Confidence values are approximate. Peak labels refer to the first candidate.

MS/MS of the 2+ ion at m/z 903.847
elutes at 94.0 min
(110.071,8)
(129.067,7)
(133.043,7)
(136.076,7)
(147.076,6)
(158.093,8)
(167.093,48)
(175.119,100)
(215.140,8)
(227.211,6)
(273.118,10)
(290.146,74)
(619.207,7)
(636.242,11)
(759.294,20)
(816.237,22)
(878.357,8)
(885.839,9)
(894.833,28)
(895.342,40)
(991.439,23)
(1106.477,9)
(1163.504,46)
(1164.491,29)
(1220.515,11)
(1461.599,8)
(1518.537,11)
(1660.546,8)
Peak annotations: {"110.07": "imm. H", "133.04": "imm. C(cam)", "158.09": "y1-NH3", "175.12": "y1", "273.12": "y2-NH3", "290.15": "y2", "619.21": "y5-NH3", "636.24": "y5", "759.29": "y12^2", "816.24": "b6", "878.36": "y7", "894.83": "parent-H2O^2", "895.34": "parent-NH3^2", "991.44": "y8", "1106.48": "y9", "1163.50": "y10"}
Peptide: EC[+57.0215]C[+57.0215]H[+57.0215]GDLLEC[+57.0215]ADDR, 65% or [+57.0215]-EC[+57.0215]C[+57.0215]HGDLLEC[+57.0215]ADDR, 5%
Observed mass: 1805.679 Da

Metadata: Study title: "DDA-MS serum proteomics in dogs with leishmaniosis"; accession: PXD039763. The analysed material came from Canis lupus familiaris. Conditions of this sample: material: serum; extract: SCX elution 100 mM NH4HCO3. For digestion, trypsin was used. Which instrument? Q Exactive.